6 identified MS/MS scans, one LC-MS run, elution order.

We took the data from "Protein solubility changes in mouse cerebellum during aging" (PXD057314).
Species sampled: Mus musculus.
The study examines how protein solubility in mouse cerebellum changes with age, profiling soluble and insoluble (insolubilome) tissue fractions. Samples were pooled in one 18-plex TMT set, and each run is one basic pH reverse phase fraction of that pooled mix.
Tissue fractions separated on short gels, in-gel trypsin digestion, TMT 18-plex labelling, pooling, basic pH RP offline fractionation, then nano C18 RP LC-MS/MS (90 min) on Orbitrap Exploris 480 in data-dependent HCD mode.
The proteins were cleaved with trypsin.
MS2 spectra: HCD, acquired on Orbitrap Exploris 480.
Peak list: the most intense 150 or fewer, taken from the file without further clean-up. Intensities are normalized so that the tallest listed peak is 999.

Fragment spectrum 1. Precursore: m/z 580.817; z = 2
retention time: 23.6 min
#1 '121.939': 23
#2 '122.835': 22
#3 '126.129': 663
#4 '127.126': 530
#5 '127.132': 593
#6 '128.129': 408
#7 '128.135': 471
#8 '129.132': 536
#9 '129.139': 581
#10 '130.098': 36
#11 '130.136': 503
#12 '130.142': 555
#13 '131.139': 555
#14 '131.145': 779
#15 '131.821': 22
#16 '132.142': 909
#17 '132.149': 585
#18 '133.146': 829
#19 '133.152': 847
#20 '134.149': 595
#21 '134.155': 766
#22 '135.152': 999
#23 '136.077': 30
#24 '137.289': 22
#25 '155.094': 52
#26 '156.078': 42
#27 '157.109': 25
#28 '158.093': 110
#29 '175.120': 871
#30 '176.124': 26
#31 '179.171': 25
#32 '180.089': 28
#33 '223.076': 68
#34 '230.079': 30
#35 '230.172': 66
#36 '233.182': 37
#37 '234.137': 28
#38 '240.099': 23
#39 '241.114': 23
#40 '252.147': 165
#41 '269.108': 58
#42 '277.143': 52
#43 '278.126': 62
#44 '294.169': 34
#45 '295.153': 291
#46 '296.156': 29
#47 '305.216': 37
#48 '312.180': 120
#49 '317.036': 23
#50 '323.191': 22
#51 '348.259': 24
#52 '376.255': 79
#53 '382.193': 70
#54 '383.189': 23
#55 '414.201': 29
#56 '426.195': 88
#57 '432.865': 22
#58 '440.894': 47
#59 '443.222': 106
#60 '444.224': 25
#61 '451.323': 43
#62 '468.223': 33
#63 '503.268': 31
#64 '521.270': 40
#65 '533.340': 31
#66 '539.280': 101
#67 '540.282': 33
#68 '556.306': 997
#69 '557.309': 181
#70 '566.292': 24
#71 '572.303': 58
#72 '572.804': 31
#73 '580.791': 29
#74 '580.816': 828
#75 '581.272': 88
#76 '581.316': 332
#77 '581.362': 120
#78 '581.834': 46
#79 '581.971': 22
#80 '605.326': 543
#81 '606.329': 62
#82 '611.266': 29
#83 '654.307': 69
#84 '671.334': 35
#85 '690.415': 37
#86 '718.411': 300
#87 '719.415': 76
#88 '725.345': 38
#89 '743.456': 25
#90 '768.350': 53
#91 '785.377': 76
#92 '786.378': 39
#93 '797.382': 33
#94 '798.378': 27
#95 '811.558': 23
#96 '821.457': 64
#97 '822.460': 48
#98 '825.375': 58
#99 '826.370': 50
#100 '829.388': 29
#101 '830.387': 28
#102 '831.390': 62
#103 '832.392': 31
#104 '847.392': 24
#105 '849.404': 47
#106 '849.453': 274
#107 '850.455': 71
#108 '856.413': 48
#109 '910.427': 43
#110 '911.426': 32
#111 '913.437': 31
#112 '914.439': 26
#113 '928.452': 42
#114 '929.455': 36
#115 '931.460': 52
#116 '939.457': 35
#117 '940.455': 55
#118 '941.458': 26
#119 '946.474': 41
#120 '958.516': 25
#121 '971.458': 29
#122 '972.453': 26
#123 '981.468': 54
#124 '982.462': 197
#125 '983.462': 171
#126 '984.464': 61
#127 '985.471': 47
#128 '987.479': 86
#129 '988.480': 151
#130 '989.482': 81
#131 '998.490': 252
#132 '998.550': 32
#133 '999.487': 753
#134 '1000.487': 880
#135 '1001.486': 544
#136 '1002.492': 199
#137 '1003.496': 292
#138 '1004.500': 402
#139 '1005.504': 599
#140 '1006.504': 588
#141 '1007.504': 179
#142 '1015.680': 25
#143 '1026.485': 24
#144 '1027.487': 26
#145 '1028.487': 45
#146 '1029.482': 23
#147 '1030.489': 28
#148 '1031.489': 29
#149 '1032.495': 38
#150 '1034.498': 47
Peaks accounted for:
135.152  tag reporter
556.306  y_4+
132.142  tag reporter
175.120  y_1+
133.152  tag reporter
133.146  tag reporter
580.816  precursor++
131.145  tag reporter
134.155  tag reporter
126.129  tag reporter
134.149  tag reporter
127.132  tag reporter
132.149  tag reporter
129.139  tag reporter
130.142  tag reporter
131.139  tag reporter
605.326  b_4+
129.132  tag reporter
127.126  tag reporter
130.136  tag reporter
128.135  tag reporter
128.129  tag reporter
581.316  precursor++ M+1
718.411  b_5+
295.153  y_2-NH3+
849.453  b_6+
557.309  y_4+ M+1
312.180  y_2+
158.093  y_1-NH3+
443.222  y_3+
539.280  y_4-NH3+
426.195  y_3-NH3+
376.255  b_1+
719.415  b_5+ M+1
785.377  y_7+
850.455  b_6+ M+1
382.193  internal LMH
654.307  y_5-NH3+
821.457  a_6+
606.329  b_4+ M+1
572.303  precursor-NH3++
768.350  y_7-NH3+
822.460  a_6+ M+1
786.378  y_7+ M+1
690.415  a_5+
305.216  whole tag
671.334  y_5+
294.169  y_2-H2O+
540.282  y_4-NH3+ M+1
572.804  precursor-NH3++ M+1
230.079  internal GGD
296.156  y_2-NH3+ M+1
176.124  y_1+ M+1
157.109  y_1-H2O+
444.224  y_3+ M+1
348.259  a_1+
Potential peptides: {"[TMTpro]-AGGDLMHR": "99%"}
Molecular formula: C42[13C]7H82N14[15N]2O14S | Share of listed intensity explained: 68% | Species: Mus musculus

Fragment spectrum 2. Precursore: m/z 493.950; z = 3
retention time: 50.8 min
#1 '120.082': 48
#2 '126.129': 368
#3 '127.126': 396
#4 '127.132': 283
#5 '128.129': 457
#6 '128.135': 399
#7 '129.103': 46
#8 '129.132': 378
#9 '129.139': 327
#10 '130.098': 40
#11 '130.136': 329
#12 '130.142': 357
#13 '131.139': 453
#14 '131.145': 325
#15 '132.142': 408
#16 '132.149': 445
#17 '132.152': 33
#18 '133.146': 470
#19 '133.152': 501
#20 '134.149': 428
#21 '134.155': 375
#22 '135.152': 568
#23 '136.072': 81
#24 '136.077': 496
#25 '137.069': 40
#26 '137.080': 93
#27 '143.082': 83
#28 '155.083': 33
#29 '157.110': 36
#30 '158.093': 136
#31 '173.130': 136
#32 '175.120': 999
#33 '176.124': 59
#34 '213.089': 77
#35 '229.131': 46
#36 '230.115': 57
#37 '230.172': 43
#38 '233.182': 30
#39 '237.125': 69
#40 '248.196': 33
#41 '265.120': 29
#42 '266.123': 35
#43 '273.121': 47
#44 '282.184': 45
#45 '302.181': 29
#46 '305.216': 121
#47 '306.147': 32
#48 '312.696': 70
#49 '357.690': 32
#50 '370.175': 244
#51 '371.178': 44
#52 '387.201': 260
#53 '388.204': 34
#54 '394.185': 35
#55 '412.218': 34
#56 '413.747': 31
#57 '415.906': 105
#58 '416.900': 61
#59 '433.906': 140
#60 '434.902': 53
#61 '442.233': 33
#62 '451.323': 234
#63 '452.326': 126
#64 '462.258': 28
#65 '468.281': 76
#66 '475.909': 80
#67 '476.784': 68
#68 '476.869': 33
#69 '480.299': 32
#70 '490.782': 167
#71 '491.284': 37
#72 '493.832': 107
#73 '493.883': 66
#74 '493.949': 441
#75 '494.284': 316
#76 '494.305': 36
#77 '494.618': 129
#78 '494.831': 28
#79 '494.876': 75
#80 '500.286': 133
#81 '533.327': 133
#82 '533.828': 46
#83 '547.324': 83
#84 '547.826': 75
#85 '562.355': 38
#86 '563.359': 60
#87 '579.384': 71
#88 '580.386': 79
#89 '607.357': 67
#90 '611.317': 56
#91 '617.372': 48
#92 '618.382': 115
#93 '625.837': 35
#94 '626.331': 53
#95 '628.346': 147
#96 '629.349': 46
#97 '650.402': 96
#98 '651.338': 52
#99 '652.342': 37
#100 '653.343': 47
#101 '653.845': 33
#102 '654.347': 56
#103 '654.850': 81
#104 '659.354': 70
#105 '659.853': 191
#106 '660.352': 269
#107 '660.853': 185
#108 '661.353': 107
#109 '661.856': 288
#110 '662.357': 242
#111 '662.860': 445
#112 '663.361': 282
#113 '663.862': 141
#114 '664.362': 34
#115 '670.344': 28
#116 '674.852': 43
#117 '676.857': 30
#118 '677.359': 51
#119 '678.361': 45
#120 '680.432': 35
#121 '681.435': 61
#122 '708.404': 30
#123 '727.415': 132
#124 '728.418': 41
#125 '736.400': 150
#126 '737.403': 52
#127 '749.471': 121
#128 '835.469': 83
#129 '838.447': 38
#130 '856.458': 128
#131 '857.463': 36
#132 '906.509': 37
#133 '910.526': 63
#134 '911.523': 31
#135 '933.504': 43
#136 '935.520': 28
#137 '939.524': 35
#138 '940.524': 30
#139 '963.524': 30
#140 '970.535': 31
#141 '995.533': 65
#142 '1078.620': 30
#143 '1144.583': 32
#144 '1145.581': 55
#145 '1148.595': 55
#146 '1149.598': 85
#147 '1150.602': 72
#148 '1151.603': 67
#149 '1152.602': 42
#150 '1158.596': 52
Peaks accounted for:
175.120  y_1+
135.152  tag reporter
133.152  tag reporter
136.077  Y immonium
133.146  tag reporter
128.129  tag reporter
131.139  tag reporter
132.149  tag reporter
493.949  precursor+++
134.149  tag reporter
132.142  tag reporter
128.135  tag reporter
127.126  tag reporter
129.132  tag reporter
134.155  tag reporter
126.129  tag reporter
130.142  tag reporter
130.136  tag reporter
129.139  tag reporter
131.145  tag reporter
494.284  precursor+++ M+1
127.132  tag reporter
387.201  y_3+
370.175  y_3-NH3+
490.782  b_5++
736.400  b_3-NH3+
628.346  y_5+
158.093  y_1-NH3+
500.286  y_4+
727.415  y_6+
494.618  precursor+++ M+2
856.458  y_7+
305.216  whole tag
137.080  Y immonium M+1
835.469  b_4-NH3+
547.324  b_6++
213.089  internal PD
468.281  b_1+
547.826  b_6++ M+1
312.696  b_2++
607.357  b_2-NH3+
995.533  y_8-NH3+
176.124  y_1+ M+1
611.317  y_5-NH3+
737.403  b_3-NH3+ M+1
273.121  y_2-NH3+
629.349  y_5+ M+1
371.178  y_3-NH3+ M+1
728.418  y_6+ M+1
838.447  y_7-H2O+
491.284  b_5++ M+1
857.463  y_7+ M+1
157.110  y_1-H2O+
388.204  y_3+ M+1
132.152  tag reporter
963.524  b_5-NH3+
Potential peptides: {"[TMTpro]-YREVQLPDR": "99%"}
Molecular formula: C59[13C]7H107N17[15N]2O19 | Share of listed intensity explained: 64% | Species: Mus musculus

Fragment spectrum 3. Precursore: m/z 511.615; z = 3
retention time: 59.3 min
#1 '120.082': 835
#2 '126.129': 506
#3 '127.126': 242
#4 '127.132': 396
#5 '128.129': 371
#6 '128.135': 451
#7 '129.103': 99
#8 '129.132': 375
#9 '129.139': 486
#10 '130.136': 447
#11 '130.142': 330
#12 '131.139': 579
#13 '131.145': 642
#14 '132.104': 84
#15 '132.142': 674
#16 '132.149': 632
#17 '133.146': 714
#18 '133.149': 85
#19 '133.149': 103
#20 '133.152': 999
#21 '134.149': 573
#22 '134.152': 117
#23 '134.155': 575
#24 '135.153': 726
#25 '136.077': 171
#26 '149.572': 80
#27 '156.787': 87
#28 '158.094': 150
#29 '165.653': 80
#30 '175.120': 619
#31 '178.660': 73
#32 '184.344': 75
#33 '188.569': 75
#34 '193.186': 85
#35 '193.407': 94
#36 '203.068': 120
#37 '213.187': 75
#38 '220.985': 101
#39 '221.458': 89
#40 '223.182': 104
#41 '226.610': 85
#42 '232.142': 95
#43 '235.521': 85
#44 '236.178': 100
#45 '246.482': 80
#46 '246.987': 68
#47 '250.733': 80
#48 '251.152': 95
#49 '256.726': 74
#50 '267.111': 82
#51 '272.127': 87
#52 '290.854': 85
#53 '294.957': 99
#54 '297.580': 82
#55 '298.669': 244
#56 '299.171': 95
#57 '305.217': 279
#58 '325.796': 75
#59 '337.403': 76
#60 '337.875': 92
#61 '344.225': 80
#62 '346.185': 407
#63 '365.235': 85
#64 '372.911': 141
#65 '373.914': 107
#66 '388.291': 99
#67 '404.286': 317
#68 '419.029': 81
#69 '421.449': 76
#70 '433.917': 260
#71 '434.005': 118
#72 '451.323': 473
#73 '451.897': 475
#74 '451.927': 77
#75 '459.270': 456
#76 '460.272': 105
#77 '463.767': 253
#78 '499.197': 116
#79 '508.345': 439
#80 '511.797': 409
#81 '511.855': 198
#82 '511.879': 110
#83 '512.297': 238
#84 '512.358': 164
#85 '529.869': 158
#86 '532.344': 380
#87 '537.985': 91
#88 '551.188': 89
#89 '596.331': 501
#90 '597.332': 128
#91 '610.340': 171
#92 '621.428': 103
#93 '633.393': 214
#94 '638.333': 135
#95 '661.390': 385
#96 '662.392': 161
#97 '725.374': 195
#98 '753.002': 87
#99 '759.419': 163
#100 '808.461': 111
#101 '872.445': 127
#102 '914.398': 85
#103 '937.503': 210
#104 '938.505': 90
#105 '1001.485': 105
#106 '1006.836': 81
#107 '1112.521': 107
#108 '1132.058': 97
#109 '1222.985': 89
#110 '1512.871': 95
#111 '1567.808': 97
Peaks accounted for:
133.152  tag reporter
120.082  F immonium
135.153  tag reporter
133.146  tag reporter
132.142  tag reporter
131.145  tag reporter
132.149  tag reporter
175.120  y_1+
131.139  tag reporter
134.155  tag reporter
134.149  tag reporter
126.129  tag reporter
596.331  y_5+
129.139  tag reporter
459.270  y_4+
128.135  tag reporter
130.136  tag reporter
346.185  y_3+
127.132  tag reporter
661.390  b_3+
532.344  b_2+
129.132  tag reporter
128.129  tag reporter
130.142  tag reporter
404.286  b_1+
305.217  whole tag
298.669  y_5++
127.126  tag reporter
633.393  a_3+
937.503  b_5+
725.374  y_6+
662.392  b_3+ M+1
158.094  y_1-NH3+
597.332  y_5+ M+1
872.445  y_7+
134.152  tag reporter
808.461  b_4+
1112.521  y_9-NH3+
460.272  y_4+ M+1
1001.485  y_8+
133.149  tag reporter
299.171  y_5++ M+1
232.142  y_2+
251.152  internal HI
938.505  b_5+ M+1
133.149  tag reporter
267.111  internal EH
Potential peptides: {"[TMTpro]-VQEFEHINGR": "99%"}
Molecular formula: C61[13C]7H106N18[15N]2O20 | Share of listed intensity explained: 67% | Species: Mus musculus

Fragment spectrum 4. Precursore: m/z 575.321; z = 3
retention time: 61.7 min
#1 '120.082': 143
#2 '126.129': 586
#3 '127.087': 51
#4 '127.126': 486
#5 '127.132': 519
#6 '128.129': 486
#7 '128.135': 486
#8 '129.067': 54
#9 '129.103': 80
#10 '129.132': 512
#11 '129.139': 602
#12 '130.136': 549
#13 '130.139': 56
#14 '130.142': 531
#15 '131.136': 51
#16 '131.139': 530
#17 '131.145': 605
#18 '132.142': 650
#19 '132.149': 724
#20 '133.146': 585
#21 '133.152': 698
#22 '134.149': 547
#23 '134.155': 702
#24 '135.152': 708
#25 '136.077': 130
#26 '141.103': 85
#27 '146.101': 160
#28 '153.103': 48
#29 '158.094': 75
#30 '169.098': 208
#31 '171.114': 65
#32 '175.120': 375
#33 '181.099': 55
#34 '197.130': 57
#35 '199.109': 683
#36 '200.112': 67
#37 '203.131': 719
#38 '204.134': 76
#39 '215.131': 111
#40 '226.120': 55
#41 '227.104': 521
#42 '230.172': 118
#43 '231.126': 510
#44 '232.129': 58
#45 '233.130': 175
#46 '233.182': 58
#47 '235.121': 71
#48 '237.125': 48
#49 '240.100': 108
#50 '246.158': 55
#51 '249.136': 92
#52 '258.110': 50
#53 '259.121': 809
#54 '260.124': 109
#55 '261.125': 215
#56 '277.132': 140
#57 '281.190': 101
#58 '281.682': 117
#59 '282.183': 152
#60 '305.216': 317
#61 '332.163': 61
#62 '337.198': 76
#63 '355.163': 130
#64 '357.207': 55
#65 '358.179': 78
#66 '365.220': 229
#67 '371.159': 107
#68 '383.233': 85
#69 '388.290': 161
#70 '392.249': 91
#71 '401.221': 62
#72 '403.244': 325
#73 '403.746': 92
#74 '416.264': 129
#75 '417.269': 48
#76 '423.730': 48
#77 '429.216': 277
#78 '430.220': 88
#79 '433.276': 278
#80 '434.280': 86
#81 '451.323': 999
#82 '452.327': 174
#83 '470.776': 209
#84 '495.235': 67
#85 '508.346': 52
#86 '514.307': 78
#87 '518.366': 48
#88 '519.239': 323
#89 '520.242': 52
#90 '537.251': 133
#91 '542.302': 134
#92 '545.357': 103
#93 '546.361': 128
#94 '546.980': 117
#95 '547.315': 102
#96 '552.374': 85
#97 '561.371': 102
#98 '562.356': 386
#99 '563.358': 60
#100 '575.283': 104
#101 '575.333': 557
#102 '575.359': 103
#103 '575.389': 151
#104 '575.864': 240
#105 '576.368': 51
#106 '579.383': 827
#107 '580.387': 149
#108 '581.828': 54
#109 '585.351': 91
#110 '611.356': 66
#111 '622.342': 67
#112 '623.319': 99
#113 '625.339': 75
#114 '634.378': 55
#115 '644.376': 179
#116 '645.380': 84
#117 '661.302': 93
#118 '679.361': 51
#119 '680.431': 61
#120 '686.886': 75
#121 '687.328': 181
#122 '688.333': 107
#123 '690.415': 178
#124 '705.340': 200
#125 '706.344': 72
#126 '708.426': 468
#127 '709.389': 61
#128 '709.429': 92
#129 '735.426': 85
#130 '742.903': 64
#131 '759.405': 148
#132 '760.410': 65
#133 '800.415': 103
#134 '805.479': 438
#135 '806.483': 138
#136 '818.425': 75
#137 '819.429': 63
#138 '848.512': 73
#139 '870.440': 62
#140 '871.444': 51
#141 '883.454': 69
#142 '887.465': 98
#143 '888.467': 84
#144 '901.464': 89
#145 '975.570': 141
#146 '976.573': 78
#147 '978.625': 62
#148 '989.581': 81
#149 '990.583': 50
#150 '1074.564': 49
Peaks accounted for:
451.323  y_1+
579.383  y_2+
259.121  b_2-H2O+
132.149  tag reporter
135.152  tag reporter
134.155  tag reporter
133.152  tag reporter
132.142  tag reporter
131.145  tag reporter
129.139  tag reporter
126.129  tag reporter
133.146  tag reporter
130.136  tag reporter
134.149  tag reporter
130.142  tag reporter
131.139  tag reporter
127.132  tag reporter
129.132  tag reporter
127.126  tag reporter
128.135  tag reporter
128.129  tag reporter
708.426  y_3+
805.479  y_4+
562.356  y_2-NH3+
403.244  y_4++
519.239  b_4-H2O+
305.216  whole tag
429.216  internal PYPA
705.340  b_6+
687.328  b_6-H2O+
690.415  y_3-H2O+
452.327  y_1+ M+1
282.183  internal PAL
580.387  y_2+ M+1
277.132  b_2+
806.483  y_4+ M+1
542.302  internal PYPAL
537.251  b_4+
355.163  internal PEQ
136.077  Y immonium
281.682  y_2-NH3++
260.124  b_2-H2O+ M+1
688.333  b_6-H2O+ M+1
800.415  b_7-H2O+
561.371  y_2-H2O+
709.429  y_3+ M+1
249.136  a_2+
403.746  y_4++ M+1
585.351  y_8-H2O++
901.464  b_8-H2O+
430.220  internal PYPA M+1
383.233  internal PALT
358.179  internal PYP
818.425  b_7+
706.344  b_6+ M+1
819.429  b_7+ M+1
332.163  internal YPA
563.358  y_2-NH3+ M+1
130.139  tag reporter
520.242  b_4-H2O+ M+1
131.136  tag reporter
Potential peptides: {"[Acetyl]-PHPYPALTPEQK[TMTpro]": "99%"}
Molecular formula: C74[13C]7H123N17[15N]2O22 | Share of listed intensity explained: 63% | Species: Mus musculus

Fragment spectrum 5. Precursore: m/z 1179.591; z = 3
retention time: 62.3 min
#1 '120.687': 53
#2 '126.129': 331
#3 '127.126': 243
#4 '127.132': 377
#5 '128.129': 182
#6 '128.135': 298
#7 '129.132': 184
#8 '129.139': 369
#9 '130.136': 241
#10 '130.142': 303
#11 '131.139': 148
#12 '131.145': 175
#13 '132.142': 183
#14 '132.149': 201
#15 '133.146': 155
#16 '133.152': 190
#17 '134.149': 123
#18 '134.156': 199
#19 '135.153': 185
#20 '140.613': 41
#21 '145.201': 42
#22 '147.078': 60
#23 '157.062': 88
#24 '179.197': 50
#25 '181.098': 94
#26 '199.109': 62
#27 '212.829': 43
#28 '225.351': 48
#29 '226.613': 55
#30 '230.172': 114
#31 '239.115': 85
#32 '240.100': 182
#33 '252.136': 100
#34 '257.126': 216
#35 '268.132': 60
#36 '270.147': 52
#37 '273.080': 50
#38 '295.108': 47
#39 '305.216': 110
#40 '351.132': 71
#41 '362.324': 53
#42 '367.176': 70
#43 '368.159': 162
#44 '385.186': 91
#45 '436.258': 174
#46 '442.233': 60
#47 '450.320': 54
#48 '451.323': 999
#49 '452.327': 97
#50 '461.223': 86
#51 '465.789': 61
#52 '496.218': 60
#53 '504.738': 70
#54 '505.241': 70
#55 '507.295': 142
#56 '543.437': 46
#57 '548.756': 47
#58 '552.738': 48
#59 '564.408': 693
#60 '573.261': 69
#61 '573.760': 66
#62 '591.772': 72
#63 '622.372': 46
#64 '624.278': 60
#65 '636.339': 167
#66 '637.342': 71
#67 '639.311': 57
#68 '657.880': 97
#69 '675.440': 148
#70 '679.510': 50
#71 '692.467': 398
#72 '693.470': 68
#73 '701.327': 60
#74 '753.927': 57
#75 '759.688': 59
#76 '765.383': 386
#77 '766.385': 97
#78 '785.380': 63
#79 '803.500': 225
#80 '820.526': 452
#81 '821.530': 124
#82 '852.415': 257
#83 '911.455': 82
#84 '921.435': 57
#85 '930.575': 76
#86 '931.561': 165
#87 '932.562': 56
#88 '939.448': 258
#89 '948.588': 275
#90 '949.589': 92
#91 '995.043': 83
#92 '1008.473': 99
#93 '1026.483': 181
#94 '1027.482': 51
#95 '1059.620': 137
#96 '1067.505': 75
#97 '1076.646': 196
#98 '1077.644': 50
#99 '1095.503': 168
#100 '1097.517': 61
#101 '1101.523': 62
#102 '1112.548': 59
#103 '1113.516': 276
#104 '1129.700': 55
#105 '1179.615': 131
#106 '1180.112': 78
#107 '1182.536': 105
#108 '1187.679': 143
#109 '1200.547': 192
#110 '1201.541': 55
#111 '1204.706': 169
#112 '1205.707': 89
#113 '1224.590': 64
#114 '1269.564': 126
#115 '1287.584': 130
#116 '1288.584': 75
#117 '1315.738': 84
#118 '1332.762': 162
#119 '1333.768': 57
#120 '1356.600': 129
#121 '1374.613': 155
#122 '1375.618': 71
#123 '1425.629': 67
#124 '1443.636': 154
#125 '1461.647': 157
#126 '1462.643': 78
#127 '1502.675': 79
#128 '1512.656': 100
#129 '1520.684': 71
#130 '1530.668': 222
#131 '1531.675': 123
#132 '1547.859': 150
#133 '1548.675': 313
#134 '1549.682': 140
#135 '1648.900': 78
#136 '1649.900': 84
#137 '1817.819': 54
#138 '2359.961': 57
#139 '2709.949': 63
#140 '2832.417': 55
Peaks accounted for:
451.323  y_1+
564.408  y_2+
820.526  y_4+
692.467  y_3+
765.383  b_4+
127.132  tag reporter
129.139  tag reporter
126.129  tag reporter
1548.675  b_13+
130.142  tag reporter
128.135  tag reporter
1113.516  b_8+
948.588  y_5+
939.448  b_6+
852.415  b_5+
127.126  tag reporter
130.136  tag reporter
803.500  y_4-NH3+
1530.668  b_13-H2O+
257.126  internal QQ
132.149  tag reporter
134.156  tag reporter
1076.646  y_6+
1200.547  b_9+
133.152  tag reporter
135.153  tag reporter
129.132  tag reporter
132.142  tag reporter
128.129  tag reporter
1026.483  b_7+
131.145  tag reporter
436.258  b_1+
1204.706  y_7+
1095.503  b_8-H2O+
636.339  b_3+
931.561  y_5-NH3+
1332.762  y_8+
1461.647  b_12+
1374.613  b_11+
133.146  tag reporter
1443.636  b_12-H2O+
1547.859  y_10+
131.139  tag reporter
675.440  y_3-NH3+
1187.679  y_7-NH3+
507.295  b_2+
1549.682  b_13+ M+1
1059.620  y_6-NH3+
1287.584  b_10+
1356.600  b_11-H2O+
1269.564  b_10-H2O+
821.530  y_4+ M+1
134.149  tag reporter
1531.675  b_13-H2O+ M+1
305.216  whole tag
1182.536  b_9-H2O+
252.136  internal PTA-H2O
1008.473  b_7-H2O+
452.327  y_1+ M+1
766.385  b_4+ M+1
181.098  internal PT-H2O
949.589  y_5+ M+1
385.186  internal QQQ
1205.707  y_7+ M+1
1649.900  y_11+ M+1
1315.738  y_8-NH3+
995.043  y_15++
911.455  a_6+
1462.643  b_12+ M+1
1648.900  y_11+
1288.584  b_10+ M+1
1520.684  a_13+
637.342  b_3+ M+1
1375.618  b_11+ M+1
693.470  y_3+ M+1
199.109  internal PT
442.233  internal PTAAT
1333.768  y_8+ M+1
921.435  b_6-H2O+
932.562  y_5-NH3+ M+1
1201.541  b_9+ M+1
1817.819  b_16+
270.147  internal PTA
1027.482  b_7+ M+1
1077.644  y_6+ M+1
Potential peptides: {"[TMTpro]-MAEESSSSSSSSSPTAATSQQQQQQQLK[TMTpro]": "99%"}
Molecular formula: C130[13C]14H240N38[15N]4O58S | Share of listed intensity explained: 80% | Species: Mus musculus

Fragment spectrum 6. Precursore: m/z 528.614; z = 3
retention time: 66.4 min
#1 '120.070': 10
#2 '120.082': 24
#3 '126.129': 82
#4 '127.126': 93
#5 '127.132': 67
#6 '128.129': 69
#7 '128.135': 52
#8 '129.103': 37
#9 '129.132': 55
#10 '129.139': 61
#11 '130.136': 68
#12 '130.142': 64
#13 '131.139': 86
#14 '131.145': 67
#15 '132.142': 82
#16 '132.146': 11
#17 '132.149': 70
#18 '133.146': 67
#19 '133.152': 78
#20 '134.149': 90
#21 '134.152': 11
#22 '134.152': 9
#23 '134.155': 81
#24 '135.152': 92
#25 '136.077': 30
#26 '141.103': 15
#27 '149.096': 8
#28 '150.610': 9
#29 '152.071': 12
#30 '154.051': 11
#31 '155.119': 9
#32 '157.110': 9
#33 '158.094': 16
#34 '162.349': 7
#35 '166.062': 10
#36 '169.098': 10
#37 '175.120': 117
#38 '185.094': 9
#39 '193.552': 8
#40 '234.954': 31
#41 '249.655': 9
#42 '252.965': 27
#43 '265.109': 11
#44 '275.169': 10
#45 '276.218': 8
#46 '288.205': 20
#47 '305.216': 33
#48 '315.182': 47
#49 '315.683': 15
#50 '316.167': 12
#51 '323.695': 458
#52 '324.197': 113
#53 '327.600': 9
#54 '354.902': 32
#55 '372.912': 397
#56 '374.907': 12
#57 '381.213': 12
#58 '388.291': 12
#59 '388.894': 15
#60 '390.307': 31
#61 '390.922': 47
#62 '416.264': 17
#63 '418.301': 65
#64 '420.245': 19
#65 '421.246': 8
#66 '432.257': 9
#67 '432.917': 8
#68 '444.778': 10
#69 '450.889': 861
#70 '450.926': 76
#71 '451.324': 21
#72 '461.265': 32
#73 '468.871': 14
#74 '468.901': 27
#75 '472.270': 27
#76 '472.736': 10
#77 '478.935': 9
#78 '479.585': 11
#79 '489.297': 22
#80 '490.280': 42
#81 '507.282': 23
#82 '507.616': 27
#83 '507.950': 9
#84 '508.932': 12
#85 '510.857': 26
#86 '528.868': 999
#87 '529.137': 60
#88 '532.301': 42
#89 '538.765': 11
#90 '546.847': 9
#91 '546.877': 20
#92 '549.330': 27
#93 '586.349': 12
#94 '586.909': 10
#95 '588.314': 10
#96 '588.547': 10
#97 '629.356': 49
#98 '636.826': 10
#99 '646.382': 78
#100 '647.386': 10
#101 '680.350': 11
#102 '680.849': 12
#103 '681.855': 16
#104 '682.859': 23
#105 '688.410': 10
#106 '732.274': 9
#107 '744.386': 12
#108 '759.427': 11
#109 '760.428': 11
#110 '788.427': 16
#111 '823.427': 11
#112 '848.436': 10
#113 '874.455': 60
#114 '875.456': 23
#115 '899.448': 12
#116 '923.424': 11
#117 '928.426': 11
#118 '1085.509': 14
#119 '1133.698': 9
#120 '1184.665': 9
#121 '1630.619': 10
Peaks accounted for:
323.695  y_5++
175.120  y_1+
324.197  y_5++ M+1
127.126  tag reporter
135.152  tag reporter
134.149  tag reporter
131.139  tag reporter
132.142  tag reporter
126.129  tag reporter
134.155  tag reporter
646.382  y_5+
133.152  tag reporter
132.149  tag reporter
128.129  tag reporter
130.136  tag reporter
127.132  tag reporter
131.145  tag reporter
133.146  tag reporter
418.301  b_1+
130.142  tag reporter
129.139  tag reporter
874.455  b_5-CH4SO+
129.132  tag reporter
128.135  tag reporter
629.356  y_5-NH3+
315.182  y_5-NH3++
532.301  y_4-NH3+
305.216  whole tag
461.265  y_3-NH3+
390.307  a_1+
507.616  precursor-CH4SO+++ M+1
472.270  internal PAFR
549.330  y_4+
120.082  F immonium
875.456  b_5-CH4SO+ M+1
507.282  precursor-CH4SO+++
158.094  y_1-NH3+
315.683  y_5-NH3++ M+1
381.213  y_6++
744.386  y_6-NH3+
316.167  internal PAF
823.427  b_4+
132.146  tag reporter
134.152  tag reporter
759.427  b_4-CH4SO+
275.169  y_4++
647.386  y_5+ M+1
134.152  tag reporter
507.950  precursor-CH4SO+++ M+2
157.110  y_1-H2O+
Potential peptides: {"[TMTpro]-LM[Oxidation]EEDPAFRR": "98%"}
Molecular formula: C62[13C]7H111N17[15N]2O21S | Share of listed intensity explained: 45% | Species: Mus musculus